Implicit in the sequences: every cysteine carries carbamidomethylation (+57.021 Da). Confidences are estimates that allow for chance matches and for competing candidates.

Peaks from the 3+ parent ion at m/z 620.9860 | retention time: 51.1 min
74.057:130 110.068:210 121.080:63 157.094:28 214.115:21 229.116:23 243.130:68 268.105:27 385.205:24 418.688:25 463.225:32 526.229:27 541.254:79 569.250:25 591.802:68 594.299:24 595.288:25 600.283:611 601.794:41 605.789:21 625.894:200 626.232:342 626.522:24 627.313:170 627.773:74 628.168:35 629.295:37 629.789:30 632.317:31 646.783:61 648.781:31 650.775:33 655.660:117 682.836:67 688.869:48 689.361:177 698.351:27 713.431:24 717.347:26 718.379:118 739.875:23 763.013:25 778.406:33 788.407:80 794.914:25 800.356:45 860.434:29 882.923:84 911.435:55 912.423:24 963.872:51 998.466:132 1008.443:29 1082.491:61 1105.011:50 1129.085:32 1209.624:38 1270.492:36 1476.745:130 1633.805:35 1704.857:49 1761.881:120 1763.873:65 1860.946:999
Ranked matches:
1) VGEVIIEIDDGSKTEEK 90%
Modifications: none | Formula: C79H133N19O32 | Bonds covered: 6 of 16 | Residues whose order the peaks leave open: I5-I8, G11-K17
Labelled peaks:
385.205: b4+
778.406: y7+
788.407: y14++
1008.443: y9+
1476.745: y13+
1704.857: y15+
1761.881: y16+
1860.946: precursor+

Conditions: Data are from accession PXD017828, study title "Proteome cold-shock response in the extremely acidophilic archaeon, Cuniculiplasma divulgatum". Species: Cuniculiplasma divulgatum. Sample conditions: strain: S5 (JCM 30642T); material: cells; medium: modified DSMZ medium 88. Digestion was done with trypsin.